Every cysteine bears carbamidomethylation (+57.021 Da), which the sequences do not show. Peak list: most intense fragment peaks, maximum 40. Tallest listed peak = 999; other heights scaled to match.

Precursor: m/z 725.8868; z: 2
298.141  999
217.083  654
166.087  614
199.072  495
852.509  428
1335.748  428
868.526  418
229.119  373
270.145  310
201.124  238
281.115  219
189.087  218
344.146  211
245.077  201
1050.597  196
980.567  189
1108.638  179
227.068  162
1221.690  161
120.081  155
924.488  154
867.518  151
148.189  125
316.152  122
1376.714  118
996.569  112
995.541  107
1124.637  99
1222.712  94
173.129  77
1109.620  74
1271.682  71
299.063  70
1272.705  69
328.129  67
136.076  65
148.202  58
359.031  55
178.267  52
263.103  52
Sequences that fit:
1) YYQQKPVALINN (confidence 0.99)
Molecular formula: C67H103N17O19; Mass error: -1.8 ppm; Cleavages seen: 8 of 11; From protein: Kappa-casein (CSN3, P02668); Residues whose order the peaks leave open: K5-V7
Fragment annotation:
- 868.526: y(8)
- 996.569: y(9)
- 1124.637: y(10)
- 852.509: z(8)
- 980.567: z(9)
- 1108.638: z(10)
- 1271.682: z(11)
- 924.488: c(7)
- 995.541: c(8)
- 1221.690: c(10)
- 1335.748: c(11)
- 1272.705: z(11)+H
- 136.076: Imm-Y

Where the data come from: The sample analysed here came from Homo sapiens. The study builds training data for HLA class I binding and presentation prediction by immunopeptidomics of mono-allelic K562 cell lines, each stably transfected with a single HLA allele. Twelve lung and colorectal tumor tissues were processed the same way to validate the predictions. There was no protease digestion in this experiment. These are EThcD spectra acquired on Orbitrap Fusion Lumos.